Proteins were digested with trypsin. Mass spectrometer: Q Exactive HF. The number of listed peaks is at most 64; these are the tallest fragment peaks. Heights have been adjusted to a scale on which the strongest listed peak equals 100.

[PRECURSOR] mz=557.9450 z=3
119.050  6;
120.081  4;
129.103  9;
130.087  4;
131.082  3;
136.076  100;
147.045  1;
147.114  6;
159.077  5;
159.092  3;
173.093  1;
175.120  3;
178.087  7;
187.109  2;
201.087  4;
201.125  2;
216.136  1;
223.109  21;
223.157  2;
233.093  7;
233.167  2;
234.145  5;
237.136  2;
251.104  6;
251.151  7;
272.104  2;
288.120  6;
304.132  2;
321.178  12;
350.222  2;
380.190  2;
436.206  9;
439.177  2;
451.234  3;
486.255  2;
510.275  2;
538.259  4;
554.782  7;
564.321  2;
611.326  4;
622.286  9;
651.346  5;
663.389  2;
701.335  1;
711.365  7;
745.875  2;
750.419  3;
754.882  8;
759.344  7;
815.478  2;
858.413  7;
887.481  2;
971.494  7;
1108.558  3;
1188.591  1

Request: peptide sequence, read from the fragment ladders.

Precursor at m/z 557.9450 and 3+, hence neutral mass 1670.813 Da.

y ions: C-terminus first, starting mass water plus a proton (19.018):
y1 147.114: +128.096 = K
y2 234.145: +87.031 = S
y3 321.178: +87.033 = S
y4 436.206: +115.028 = tentatively D
y5 622.286: +186.080 = W
y6 759.344: +137.058 = H
y7 858.413: +99.069 = V
y8 971.494: +113.081 = L/I
y9 1108.558: +137.064 = H
Difference between MH+ and the last y ion: 563.26 = unidentified residues

Series: b; read from: N-terminus; start: a proton (1.007):
b2 251.104: +250.097 = a gap, perhaps S + Y
b 701.335: +450.231 = unidentified residues

Joining the ladders at b 251.104 and y 1108.558: 313.17 = unidentified residues

Partial sequence: [250.097][313.17]HLVHW[115.028]SSK. I and L are not distinguished.

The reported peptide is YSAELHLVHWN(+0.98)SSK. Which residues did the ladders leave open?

- YS: calculated 250.095, observed 250.097
- AEL: calculated 313.164, observed 313.17
- N(+0.98): calculated 115.027, observed 115.028
Total: 1670.805 Da calculated, 1670.813 Da from the precursor.

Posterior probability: 99%
Peak assignments: 129.103: y1-H2O+; 130.087: y1-NH3+; 131.082: SA-CO internal; 136.076: Y immonium; 147.114: y1+; 159.077: SA internal; 159.092: W immonium; 173.093: AE-CO internal; 201.087: AE internal; 216.136: y2-H2O+; 223.109: a2+; 223.157: LH-CO internal; 233.093: b2-H2O+; 234.145: y2+; 237.136: VH internal; 251.104: b2+; 251.151: LH internal; 288.120: SAE internal; 304.132: b3-H2O+; 321.178: y3+; 350.222: HLV internal; 436.206: y4+; 439.177: HWN(+0.98) internal; 451.234: AELH internal; 486.255: y8++; 554.782: y9++; 611.326: y10++; 622.286: y5+; 701.335: b6+; 711.365: y12++; 745.875: y13-H2O++; 754.882: y13++; 759.344: y6+; 858.413: y7+; 971.494: y8+; 1108.558: y9+